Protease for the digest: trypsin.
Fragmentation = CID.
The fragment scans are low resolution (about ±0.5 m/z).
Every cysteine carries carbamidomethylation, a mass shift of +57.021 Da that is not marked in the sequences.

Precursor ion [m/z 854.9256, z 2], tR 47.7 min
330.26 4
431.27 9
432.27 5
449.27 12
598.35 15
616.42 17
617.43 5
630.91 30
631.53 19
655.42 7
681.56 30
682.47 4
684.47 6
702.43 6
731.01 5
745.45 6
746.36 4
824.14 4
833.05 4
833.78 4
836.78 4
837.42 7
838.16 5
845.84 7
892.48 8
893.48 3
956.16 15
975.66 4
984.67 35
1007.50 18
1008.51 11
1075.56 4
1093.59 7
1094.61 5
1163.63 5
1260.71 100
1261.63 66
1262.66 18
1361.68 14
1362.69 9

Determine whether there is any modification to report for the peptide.
No, there is none to report.

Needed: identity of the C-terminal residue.
Lysine, written K.

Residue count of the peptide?
Length: 16 residues.

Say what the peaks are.
1260.71: y12 | 1261.63: y12 isotope | 630.91: y12 2+ | 681.56: y13 2+ | 1007.50: y9 | 616.42: y6 | 598.35: y6-H2O | 1361.68: y13 | 449.27: b4 | 1008.51: y9 isotope | 1362.69: y13 isotope | 431.27: b4-H2O | 892.48: y8 | 1093.59: b10 | 684.47: b7-H2O | 745.45: y7 | 702.43: b7 | 617.43: y6 isotope | 1163.63: y11 | 731.01: y14 2+ | 1094.61: b10 isotope | 1075.56: b10-H2O | 330.26: b3-H2O | 746.36: y7 isotope | 893.48: y8 isotope

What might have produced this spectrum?
1. FTVTPGVDFEPSPTSK (0.99)